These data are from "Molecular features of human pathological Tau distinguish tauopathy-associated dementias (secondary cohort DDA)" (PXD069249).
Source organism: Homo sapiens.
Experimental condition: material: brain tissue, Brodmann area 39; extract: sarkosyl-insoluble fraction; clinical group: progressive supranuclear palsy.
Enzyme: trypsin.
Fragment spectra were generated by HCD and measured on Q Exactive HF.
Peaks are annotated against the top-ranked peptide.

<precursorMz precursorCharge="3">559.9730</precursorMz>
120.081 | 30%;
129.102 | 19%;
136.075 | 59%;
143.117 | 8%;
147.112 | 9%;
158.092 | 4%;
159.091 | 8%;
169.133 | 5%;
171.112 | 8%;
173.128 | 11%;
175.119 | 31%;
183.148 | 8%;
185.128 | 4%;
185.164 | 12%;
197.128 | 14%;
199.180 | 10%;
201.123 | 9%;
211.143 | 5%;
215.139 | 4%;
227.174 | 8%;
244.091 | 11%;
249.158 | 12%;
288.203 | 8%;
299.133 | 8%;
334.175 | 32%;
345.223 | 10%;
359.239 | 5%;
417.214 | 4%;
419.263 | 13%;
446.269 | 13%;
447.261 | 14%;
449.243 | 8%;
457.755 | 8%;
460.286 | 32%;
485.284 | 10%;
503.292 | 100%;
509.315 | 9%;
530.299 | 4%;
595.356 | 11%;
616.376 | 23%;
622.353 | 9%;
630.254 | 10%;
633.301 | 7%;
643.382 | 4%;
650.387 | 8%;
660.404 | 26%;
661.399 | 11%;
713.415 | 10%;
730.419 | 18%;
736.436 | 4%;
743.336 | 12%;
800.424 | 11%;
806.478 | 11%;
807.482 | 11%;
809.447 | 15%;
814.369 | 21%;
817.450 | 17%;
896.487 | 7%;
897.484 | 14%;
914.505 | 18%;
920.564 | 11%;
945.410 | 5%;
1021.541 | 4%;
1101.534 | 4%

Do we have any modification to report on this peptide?
No, none.

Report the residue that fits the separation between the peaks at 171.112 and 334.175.
Peak-to-peak difference 163.063; matches tyrosine (Y), residue mass 163.063.

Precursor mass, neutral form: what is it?
Computed: 1676.897 Da. Method: (m/z − 1.00728) × 3.

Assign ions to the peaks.
  175.12 y1
  288.20 y2
  345.22 y3
  446.27 y4
  503.29 y5
  616.38 y6
  730.42 y7
  817.45 y8
  914.51 y9
  457.76 y9^2
  171.11 b2
  334.18 b3
  447.26 b4
  661.40 b6
  158.09 y1-17
  485.28 y5-18
  800.42 y8-17
  896.49 y9-18
  897.48 y9-17
  449.24 y9-17^2
  1101.53 y11-17
  643.38 b6-18
  143.12 a2
  419.26 a4
  197.13 internal LT-18
  199.18 internal IL-28
  215.14 internal LT
  227.17 internal IL
  299.13 internal PSN
  136.08 Y immonium

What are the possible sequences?
LGYILTCPSNLGTGLR
Reliability: 0.99

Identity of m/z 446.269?
m/z 446.269: y4, the last 4 residues (TGLR), charge 1+.

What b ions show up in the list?
b2, b3, b4 and b6.

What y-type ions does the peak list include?
y1, y2, y3, y4, y5, y6, y7, y8 and y9.